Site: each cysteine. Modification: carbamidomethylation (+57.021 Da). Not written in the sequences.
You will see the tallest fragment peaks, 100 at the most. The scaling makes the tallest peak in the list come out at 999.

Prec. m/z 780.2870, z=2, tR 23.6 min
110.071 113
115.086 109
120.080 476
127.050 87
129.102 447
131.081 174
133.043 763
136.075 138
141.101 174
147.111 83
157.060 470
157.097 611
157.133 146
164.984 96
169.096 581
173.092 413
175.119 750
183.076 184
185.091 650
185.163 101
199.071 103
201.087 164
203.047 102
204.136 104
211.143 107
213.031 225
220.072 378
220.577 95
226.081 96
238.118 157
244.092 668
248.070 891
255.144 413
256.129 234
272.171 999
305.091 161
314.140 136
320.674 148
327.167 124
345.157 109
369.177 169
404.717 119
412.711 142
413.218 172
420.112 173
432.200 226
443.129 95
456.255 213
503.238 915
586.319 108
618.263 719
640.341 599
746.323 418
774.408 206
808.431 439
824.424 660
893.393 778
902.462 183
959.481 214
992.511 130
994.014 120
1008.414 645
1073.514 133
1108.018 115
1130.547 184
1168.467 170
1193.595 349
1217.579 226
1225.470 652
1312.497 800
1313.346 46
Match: SCSGCDFQDACPR (99%)
Precursor error: -0.3 ppm
Bond coverage: 10 of 12
Protein match: FAD dependent oxidoreductase domain-containing protein (PTTT1_LOCUS17732, A0A8J9S3L1)
Taxon: Phaeodactylum tricornutum
Neutral mass: 1558.559 Da
Residues the ladder does not order: S1-C2, G4-C5
Interpreted peaks:
175.119 y1
272.171 y2
432.200 y3
503.238 y4
618.263 y5
746.323 y6
893.393 y7
1008.414 y8
1225.470 y10
1312.497 y11
248.070 b2
255.144 y2-NH3
220.072 a2
244.092 internal QD
305.091 internal CSG
120.080 imm(F)
133.043 imm(C(cam))

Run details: This sample is of Phaeodactylum tricornutum origin. The sample: material: cells. Digestion of the proteins employed trypsin. MS used: Q Exactive Plus.